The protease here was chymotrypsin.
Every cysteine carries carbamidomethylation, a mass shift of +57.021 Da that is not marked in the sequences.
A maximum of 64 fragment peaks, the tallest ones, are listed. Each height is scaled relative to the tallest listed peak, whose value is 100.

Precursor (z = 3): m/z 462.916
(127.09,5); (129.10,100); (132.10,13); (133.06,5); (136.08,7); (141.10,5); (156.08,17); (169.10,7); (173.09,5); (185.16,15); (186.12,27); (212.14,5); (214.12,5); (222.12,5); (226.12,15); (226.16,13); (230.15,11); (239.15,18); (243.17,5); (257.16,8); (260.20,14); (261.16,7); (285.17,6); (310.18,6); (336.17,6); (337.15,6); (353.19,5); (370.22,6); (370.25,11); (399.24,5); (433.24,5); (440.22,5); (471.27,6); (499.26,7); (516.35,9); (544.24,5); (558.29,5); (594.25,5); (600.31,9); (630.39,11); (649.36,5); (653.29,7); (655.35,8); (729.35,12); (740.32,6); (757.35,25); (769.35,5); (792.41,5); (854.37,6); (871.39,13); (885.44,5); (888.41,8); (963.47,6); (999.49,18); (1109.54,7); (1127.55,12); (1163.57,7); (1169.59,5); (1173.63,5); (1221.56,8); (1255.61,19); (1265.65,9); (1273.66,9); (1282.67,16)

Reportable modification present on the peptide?
No, there is none to report.

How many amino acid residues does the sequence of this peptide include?
It contains 11 residues.

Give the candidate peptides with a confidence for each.
1. NVREEENKQKL - confident

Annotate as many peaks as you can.
132.10 is y_1, 186.12 is a_2, 214.12 is b_2, 243.17 is y_2-NH3, 260.20 is y_2, 353.19 is b_3-NH3, 370.22 is b_3, 370.25 is y_3-H2O, 471.27 is a_4, 499.26 is b_4, 516.35 is y_4, 544.24 is int REEE, 630.39 is y_5, 729.35 is a_6, 740.32 is b_6-NH3, 757.35 is b_6, 854.37 is b_7-NH3, 871.39 is b_7, 999.49 is b_8, 1109.54 is b_9-H2O, 1127.55 is b_9, 1173.63 is y_9

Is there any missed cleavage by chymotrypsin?
Missed cleavages: none.

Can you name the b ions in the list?
b2, b3, b4, b6, b7, b8 and b9.